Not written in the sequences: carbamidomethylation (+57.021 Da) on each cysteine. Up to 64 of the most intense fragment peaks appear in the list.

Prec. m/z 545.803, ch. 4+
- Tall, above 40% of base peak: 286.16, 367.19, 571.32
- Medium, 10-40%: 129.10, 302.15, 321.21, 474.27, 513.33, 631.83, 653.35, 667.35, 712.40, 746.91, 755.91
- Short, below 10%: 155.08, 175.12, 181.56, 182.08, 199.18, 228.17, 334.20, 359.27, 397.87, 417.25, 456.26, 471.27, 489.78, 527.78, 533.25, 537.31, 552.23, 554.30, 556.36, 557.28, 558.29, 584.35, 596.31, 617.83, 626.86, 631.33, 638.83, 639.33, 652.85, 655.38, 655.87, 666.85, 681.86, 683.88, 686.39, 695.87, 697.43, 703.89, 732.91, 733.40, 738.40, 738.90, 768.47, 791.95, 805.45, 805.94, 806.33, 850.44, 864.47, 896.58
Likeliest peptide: KRGEIIAKQGGGGGGGSVPGIER 99%
Mods: none | Chemical formula: C91H158N32O30 | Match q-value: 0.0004 | Protein: Heterogeneous nuclear ribonucleoprotein M (HNRNPM, P52272) | Residues: 381-403 | Measured neutral mass: 2179.183 Da
Peak assignments:
155.08,PG internal
175.12,y1
286.16,y5++
417.25,y3
456.26,b15+++
471.27,b4
474.27,y4
554.30,y5-NH3
556.36,a5
571.32,y5
584.35,b5
626.86,b13++
655.38,b14++
683.88,b15++
697.43,b6
712.40,b16++
746.91,b17-H2O++
755.91,b17++
768.47,b7
805.45,b18++
896.58,b8

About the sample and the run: The sample was prepared from Homo sapiens. Sarkosyl-insoluble, pronase-treated TDP-43 filaments dissolved in HFIP, reduced, alkylated, chymotrypsin-digested, STAGE-tip fractionated; nanoLC C18 (HSS T3) on Orbitrap Eclipse, DDA HCD MS2. The proteins had been digested by chymotrypsin. Fragment spectra were generated by HCD and measured on Orbitrap Eclipse.